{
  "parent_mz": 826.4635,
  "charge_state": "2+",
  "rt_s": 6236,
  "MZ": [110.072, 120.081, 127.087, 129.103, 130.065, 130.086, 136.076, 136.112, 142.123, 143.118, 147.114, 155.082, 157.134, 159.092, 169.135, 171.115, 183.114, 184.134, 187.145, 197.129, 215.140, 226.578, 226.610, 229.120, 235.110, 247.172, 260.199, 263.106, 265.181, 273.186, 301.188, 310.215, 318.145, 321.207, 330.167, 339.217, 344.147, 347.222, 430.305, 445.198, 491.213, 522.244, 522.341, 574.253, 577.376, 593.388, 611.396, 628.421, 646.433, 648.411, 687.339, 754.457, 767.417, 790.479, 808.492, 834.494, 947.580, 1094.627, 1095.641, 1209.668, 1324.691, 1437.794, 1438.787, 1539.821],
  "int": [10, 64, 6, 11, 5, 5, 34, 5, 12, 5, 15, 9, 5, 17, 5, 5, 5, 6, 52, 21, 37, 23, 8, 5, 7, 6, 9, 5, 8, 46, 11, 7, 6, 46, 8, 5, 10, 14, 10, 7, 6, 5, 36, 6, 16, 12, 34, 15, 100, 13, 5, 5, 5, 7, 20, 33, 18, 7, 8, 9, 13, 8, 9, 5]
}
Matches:
  ITLDDFIWAFGILK (99%)
PTMs: none; Mass error: +6.2 ppm; Intensity explained: 42%; Order taken from the database: I1-T2, G11-I12
Peak labels: {"147.114": "y(1)", "260.199": "y(2)", "430.305": "y(4)", "577.376": "y(5)", "648.411": "y(6)", "834.494": "y(7)", "947.580": "y(8)", "1094.627": "y(9)", "1209.668": "y(10)", "1324.691": "y(11)", "1437.794": "y(12)", "215.140": "b(2)", "129.103": "y(1)-H2O", "130.086": "y(1)-NH3", "197.129": "b(2)-H2O", "310.215": "b(3)-H2O", "687.339": "b(6)-H2O", "187.145": "a(2)", "330.167": "int TLD", "344.147": "int LDD", "445.198": "int TLDD", "491.213": "int LDDF", "120.081": "imm F", "159.092": "imm W", "1438.787": "y(12) 13C"}

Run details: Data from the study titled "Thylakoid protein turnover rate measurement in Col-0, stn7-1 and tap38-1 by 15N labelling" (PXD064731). Organism(s): Arabidopsis thaliana. The sample: strain: Col-0; genotype: wild type; treatment: 15N metabolic labelling. Digestion enzyme: trypsin. Acquired on Orbitrap Exploris 240 with HCD.